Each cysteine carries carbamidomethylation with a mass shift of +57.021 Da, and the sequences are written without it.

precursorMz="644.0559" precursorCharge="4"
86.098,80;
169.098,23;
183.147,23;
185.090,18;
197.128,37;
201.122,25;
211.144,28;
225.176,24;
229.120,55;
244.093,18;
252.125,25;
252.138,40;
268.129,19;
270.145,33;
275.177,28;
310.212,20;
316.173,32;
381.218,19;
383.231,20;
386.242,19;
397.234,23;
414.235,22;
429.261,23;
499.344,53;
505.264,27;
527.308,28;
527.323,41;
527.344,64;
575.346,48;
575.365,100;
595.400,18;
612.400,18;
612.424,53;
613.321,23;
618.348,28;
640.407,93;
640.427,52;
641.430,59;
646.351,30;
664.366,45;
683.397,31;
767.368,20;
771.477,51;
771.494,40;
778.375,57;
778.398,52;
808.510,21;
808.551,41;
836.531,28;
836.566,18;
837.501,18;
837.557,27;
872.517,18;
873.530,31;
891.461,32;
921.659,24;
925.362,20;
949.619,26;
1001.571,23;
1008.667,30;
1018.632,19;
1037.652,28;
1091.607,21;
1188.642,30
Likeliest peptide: VEEEDDAEHVLALTMLCLTEGAK, 60%; alternatively none of these, 40%
Measured neutral mass: 2572.194 Da
Ions assigned: 505.264 is y5, 618.348 is y6, 778.375 is y7, 891.461 is y8, 229.120 is b2, 767.368 is b14-H2O++, 201.122 is a2, 86.098 is imm L/I

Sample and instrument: The sample was sourced from Homo sapiens. Tryptic peptides from 4 µg cell lysate, injected onto 2 m monolithic silica C18 capillary column (100 µm i.d.), 8 h gradient at 500 nL/min, TripleTOF 5600. Sample conditions: material: induced pluripotent stem cells; strain: 32R1-P32. Proteolytic enzyme: trypsin. The measurements were made on TripleTOF 5600.